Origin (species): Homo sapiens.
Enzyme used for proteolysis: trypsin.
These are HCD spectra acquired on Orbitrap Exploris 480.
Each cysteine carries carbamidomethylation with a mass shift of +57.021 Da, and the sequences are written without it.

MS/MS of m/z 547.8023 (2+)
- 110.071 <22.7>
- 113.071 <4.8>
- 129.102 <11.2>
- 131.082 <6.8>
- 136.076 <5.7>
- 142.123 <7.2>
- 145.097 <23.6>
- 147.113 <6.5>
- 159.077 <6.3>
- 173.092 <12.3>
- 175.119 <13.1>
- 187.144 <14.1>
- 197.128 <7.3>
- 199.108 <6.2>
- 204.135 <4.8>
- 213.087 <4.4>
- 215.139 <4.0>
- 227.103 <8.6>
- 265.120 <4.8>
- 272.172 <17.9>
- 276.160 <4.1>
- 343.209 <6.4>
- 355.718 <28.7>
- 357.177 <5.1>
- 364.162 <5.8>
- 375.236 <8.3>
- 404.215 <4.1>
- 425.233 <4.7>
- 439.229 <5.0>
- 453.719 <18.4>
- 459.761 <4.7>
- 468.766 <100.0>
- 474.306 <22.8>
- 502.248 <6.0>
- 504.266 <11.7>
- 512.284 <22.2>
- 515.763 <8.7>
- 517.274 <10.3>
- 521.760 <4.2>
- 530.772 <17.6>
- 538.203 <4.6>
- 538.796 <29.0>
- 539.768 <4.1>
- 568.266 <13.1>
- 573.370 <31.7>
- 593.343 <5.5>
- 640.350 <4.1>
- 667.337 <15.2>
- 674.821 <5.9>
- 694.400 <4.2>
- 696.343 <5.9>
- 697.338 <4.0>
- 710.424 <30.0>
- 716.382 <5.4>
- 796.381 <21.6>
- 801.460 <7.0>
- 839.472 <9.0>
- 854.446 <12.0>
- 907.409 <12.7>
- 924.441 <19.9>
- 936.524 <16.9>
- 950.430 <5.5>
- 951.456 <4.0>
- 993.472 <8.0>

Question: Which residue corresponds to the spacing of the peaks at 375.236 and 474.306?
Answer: The observed gap, 99.070, agrees with the residue mass of valine (V), 99.068.

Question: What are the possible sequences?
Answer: ASPEHVVVTR, probability 99%

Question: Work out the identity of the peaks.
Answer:
110.071  imm(H)
131.082  a2
159.077  b2
175.119  y1
199.108  internal PE-CO
227.103  internal PE
355.718  y6^2
364.162  internal PEH
375.236  y3
459.761  y8-H2O^2
468.766  y8^2
474.306  y4
512.284  y9^2
538.796  parent-H2O^2
573.370  y5
710.424  y6
839.472  y7
936.524  y8

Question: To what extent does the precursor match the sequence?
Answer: Computed m/z 547.8013, giving +1.9 ppm error.

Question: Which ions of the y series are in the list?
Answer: y1, y3, y4, y5, y6, y7, y8 and y9.